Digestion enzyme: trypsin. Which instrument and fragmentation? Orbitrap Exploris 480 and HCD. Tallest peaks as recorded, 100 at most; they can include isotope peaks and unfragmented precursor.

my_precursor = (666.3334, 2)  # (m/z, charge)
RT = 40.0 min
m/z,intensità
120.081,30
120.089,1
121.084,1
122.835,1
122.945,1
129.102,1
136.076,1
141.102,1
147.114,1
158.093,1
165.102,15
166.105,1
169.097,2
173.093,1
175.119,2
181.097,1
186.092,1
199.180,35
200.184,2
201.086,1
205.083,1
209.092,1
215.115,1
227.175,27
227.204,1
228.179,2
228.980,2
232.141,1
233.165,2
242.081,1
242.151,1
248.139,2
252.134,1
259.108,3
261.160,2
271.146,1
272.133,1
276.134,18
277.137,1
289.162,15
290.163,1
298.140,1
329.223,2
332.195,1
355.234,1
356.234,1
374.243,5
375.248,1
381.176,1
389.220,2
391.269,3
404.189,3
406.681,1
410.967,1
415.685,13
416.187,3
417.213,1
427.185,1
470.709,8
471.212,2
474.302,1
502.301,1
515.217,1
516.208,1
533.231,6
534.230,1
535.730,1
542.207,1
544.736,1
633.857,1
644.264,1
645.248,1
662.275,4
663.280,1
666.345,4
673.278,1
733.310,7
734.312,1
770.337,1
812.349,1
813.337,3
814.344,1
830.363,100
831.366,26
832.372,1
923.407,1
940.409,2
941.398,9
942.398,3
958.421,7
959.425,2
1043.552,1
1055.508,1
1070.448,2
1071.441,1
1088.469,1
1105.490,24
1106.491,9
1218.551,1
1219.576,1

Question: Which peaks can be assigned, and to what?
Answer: 120.081 is immonium F; 121.084 is immonium F M+1; 141.102 is internal PA-CO; 158.093 is y1-NH3; 169.097 is internal PA; 173.093 is internal AE-CO; 175.119 is y1; 199.180 is a2; 200.184 is a2 M+1; 201.086 is internal AE; 215.115 is y2-NH3; 227.175 is b2; 228.179 is b2 M+1; 232.141 is y2; 233.165 is internal IF-CO; 248.139 is internal FQ-CO; 261.160 is internal IF; 272.133 is y3-NH3; 276.134 is internal FQ; 277.137 is internal FQ M+1; 289.162 is y3; 290.163 is y3 M+1; 298.140 is internal PAE; 356.234 is b3-H2O; 374.243 is b3; 375.248 is b3 M+1; 389.220 is internal IFQ; 404.189 is y4; 406.681 is y8-H2O^2; 415.685 is y8^2; 416.187 is y8^2 M+1; 427.185 is internal PAEE; 470.709 is y9-H2O^2; 471.212 is y9-H2O^2 M+1; 502.301 is b4; 515.217 is y5-H2O; 516.208 is y5-NH3; 533.231 is y5; 534.230 is y5 M+1; 542.207 is internal PAEED; 544.736 is y10-NH3^2; 644.264 is y6-H2O; 645.248 is y6-NH3; 662.275 is y6; 663.280 is y6 M+1; 733.310 is y7; 734.312 is y7 M+1; 812.349 is y8-H2O; 813.337 is y8-NH3; 814.344 is y8-NH3 M+1; 830.363 is y8; 831.366 is y8 M+1; 832.372 is y8 M+2; 940.409 is y9-H2O; 941.398 is y9-NH3; 942.398 is y9-NH3 M+1; 958.421 is y9; 959.425 is y9 M+1; 1088.469 is y10-NH3; 1105.490 is y10; 1106.491 is y10 M+1

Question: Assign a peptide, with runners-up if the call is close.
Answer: LIFQPAEEDGGR 0.99

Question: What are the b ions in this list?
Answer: b2, b3 and b4.

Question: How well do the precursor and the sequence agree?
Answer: A theoretical m/z of 666.3331 puts the error at +0.4 ppm.

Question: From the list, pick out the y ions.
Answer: y1, y2, y3, y4, y5, y6, y7, y8, y9 and y10.